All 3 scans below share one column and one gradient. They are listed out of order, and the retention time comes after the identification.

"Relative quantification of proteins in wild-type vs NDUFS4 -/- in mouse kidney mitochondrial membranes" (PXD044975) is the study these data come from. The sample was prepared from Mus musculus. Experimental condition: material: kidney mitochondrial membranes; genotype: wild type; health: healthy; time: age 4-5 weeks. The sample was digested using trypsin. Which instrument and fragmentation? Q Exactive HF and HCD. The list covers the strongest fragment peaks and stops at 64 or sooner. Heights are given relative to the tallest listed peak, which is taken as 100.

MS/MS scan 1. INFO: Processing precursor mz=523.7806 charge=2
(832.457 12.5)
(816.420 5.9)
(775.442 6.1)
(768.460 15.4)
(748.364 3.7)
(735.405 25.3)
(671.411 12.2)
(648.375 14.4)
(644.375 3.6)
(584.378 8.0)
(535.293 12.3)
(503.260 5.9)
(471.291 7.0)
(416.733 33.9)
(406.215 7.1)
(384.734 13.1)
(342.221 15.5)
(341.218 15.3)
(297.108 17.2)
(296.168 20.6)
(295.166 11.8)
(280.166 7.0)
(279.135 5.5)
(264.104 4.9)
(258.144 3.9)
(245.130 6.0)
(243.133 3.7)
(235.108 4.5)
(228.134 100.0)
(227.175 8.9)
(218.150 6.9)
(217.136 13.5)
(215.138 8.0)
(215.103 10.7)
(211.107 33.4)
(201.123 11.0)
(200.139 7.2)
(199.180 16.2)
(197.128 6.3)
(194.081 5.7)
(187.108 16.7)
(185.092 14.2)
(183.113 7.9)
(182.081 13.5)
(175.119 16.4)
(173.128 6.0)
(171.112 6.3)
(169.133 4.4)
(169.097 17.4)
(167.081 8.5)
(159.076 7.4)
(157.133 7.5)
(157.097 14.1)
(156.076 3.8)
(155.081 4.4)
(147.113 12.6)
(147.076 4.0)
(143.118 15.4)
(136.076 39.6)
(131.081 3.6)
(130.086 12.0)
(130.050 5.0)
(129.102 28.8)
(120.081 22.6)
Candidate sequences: {"VDPSLGM(+15.99)IAK": "high, 99%"}
Peak labels: 416.733 = y8²⁺; 129.102 = y1-H2O; 735.405 = y7; 187.108 = a2; 768.460 = y8-CH4SO; 648.375 = y6; 384.734 = y8-CH4SO²⁺; 147.113 = y1; 832.457 = y8; 535.293 = y5; 671.411 = y7-CH4SO; 130.086 = y1-NH3; 201.123 = y2-NH3; 215.103 = b2; 584.378 = y6-CH4SO; 200.139 = y2-H2O; 471.291 = y5-CH4SO; 218.150 = y2; 258.144 = int SLG
tR = 27.9 min

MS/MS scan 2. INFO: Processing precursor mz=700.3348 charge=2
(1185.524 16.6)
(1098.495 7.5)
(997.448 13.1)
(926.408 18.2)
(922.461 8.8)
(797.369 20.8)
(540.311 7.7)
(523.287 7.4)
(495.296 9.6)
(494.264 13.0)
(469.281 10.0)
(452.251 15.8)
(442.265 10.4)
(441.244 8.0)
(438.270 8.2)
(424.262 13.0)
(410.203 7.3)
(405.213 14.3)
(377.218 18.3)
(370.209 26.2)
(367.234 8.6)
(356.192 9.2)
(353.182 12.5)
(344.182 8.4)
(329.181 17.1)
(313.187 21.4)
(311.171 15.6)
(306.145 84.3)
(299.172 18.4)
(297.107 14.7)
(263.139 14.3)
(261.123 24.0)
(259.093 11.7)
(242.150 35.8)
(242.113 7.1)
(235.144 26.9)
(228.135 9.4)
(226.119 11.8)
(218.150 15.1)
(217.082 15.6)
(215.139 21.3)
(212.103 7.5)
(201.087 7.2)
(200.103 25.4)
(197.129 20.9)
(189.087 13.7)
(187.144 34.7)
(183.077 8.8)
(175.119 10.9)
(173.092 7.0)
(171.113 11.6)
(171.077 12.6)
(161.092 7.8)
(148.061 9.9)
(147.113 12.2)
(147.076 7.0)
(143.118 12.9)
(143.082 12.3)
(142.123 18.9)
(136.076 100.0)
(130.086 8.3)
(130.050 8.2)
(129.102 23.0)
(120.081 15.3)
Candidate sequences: {"ITSTAESTDFEAK": "high, 99%"}
Peak labels: 187.144 = a2; 129.102 = y1-H2O; 215.139 = b2; 197.129 = b2-H2O; 797.369 = y7; 926.408 = y8; 329.181 = y3-H2O; 1185.524 = y11; 120.081 = immonium F; 218.150 = y2; 997.448 = y9; 494.264 = y4; 147.113 = y1; 130.086 = y1-NH3; 1098.495 = y10
tR = 23.7 min

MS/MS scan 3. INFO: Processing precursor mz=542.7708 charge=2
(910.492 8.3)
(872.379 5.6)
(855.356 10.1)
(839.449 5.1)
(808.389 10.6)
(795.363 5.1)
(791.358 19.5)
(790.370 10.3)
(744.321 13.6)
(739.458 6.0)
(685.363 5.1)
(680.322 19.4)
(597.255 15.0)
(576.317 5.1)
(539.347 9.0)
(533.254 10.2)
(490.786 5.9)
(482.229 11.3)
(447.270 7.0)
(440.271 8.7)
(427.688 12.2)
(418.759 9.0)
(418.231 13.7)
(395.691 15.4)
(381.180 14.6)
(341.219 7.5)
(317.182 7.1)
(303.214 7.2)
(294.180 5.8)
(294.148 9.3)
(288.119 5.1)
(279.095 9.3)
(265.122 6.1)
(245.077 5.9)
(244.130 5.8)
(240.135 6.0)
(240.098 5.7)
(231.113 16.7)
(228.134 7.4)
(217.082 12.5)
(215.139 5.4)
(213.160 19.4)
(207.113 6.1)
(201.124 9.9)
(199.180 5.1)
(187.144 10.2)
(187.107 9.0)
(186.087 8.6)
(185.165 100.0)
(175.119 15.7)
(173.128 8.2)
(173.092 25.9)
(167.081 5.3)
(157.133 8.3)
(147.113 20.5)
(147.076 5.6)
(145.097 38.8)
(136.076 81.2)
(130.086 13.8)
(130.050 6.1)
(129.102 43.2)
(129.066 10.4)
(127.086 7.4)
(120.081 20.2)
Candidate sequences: {"LVQFDTSM(+15.99)K": "high, 99%"}
Peak labels: 185.165 = a2; 129.102 = y1-H2O; 147.113 = y1; 120.081 = immonium F; 680.322 = y6-CH4SO; 213.160 = b2; 597.255 = y5; 381.180 = y3; 130.086 = y1-NH3; 418.231 = y4-CH4SO; 744.321 = y6; 427.688 = y7-H2O²⁺; 482.229 = y4; 533.254 = y5-CH4SO; 855.356 = y7-NH3; 294.148 = y2; 341.219 = b3; 317.182 = y3-CH4SO; 872.379 = y7
tR = 24.7 min